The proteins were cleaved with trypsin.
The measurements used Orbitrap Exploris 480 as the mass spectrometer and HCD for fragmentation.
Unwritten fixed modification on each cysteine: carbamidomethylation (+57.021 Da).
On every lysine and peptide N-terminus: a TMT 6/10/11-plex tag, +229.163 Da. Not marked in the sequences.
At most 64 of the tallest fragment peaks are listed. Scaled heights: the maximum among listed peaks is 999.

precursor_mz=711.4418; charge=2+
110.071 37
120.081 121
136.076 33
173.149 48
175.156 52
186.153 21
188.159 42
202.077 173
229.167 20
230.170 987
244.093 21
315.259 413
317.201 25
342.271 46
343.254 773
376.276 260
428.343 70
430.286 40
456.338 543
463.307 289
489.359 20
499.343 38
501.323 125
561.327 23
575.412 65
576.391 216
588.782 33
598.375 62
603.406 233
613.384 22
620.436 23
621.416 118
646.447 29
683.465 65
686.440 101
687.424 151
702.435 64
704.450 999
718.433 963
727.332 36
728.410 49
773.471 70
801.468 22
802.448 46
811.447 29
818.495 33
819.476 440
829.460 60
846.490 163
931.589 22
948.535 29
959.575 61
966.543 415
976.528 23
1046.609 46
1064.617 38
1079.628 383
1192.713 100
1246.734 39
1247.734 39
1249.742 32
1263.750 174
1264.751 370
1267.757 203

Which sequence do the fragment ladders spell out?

The uncharged mass of the precursor at m/z 711.4418 (2+) is 1420.869 Da.

The y series goes from the C-terminus, and its starting value is water plus a proton (19.018):
y1 376.276: +357.258 = K(+229.16)
y2 463.307: +87.031 = S
y3 576.391: +113.084 = L/I
y4 704.450: +128.059 = Q
y5 819.476: +115.026 = a gap consistent with D
y6 966.543: +147.067 = F
y7 1079.628: +113.085 = L/I
Remaining mass between the last y ion and MH+: 342.25 = L/I with the terminal +229.16

b ions read from the N-terminal end; the starting point is a proton (1.007):
b1 343.254: +342.247 = L/I with the terminal +229.16
b2 456.338: +113.084 = L/I
b3 603.406: +147.068 = F
b4 718.433: +115.027 = a gap consistent with D
b5 846.490: +128.057 = Q
b6 959.575: +113.085 = L/I
b7 1046.609: +87.034 = S
End of the b ladder to MH+ - H2O: 357.26 = K(+229.16)

Together the steps give LLF[gap 115.027]QLSK, with each open stretch written as its mass. Leu and Ile weigh the same, so both are written L.

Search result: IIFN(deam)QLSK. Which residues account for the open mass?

115.027: N(deam), 115.027 by calculation
Calculated mass 1420.870 Da; observed 1420.869 Da.

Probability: 99%
Fragment ions: y4 = 704.450, tag ion = 230.170, b4 = 718.433, b1 = 343.254, b2 = 456.338, y5 = 819.476, y6 = 966.543, a1 = 315.259, y7 = 1079.628, y2 = 463.307, y1 = 376.276, b3 = 603.406, y3 = 576.391, b5 = 846.490, y4-NH3 = 687.424, F immonium = 120.081, y4-H2O = 686.440, a2 = 428.343, a3 = 575.412, parent-H2O(2+) = 702.435, b6 = 959.575, b5-NH3 = 829.460, b7 = 1046.609, y5-NH3 = 802.448, a5 = 818.495, y6-H2O = 948.535, y5-H2O = 801.468, internal N(deam)Q = 244.093